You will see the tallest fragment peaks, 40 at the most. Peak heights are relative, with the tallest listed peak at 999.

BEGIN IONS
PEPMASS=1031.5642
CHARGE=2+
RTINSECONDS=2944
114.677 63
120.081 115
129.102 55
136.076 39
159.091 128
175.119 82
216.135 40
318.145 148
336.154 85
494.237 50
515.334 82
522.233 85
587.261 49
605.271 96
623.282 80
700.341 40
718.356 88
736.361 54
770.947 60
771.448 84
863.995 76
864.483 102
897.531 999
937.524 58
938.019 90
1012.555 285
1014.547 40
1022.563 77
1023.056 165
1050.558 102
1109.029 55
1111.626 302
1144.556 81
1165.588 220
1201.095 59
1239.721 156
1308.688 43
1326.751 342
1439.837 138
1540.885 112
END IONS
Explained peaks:
- 175.12: y1+
- 515.33: y4+
- 897.53: y7+
- 1012.56: y8+
- 1111.63: y9+
- 1239.72: y10+
- 1326.75: y11+
- 1439.84: y12+
- 1540.89: y13+
- 770.95: y13++
- 937.52: y15++
- 336.15: b3+
- 522.23: b4+
- 623.28: b5+
- 736.36: b6+
- 1050.56: b9+
- 1165.59: b10+
- 318.15: b3-H2O+
- 605.27: b5-H2O+
- 718.36: b6-H2O+
- 494.24: a4+
- 1022.56: precursor-H2O++
- 216.14: int. SK
- 120.08: imm. F
- 159.09: imm. W
- 771.45: y13++ isotope
- 938.02: y15++ isotope
- 1023.06: precursor-H2O++ isotope
Best candidate: TSFWTLSKVDPWVNLLR (confidence 0.99)
Modifications: none
Monoisotopic mass: 2061.1047 Da
Backbone bonds with an ion: 11 of 16
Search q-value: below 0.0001
Stretches of unproven order: T1-S2, P11-V13, N14-L16

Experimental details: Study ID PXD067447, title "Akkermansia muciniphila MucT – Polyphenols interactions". Taxon: Akkermansia muciniphila ATCC BAA-835. Sample conditions: strain: MucT (ATCC BAA-835); material: cells; medium: basal medium; treatment: vehicle control; time: 21 h. Digestion enzyme: trypsin. Note that the data were acquired on Orbitrap Exploris 480 with HCD fragmentation.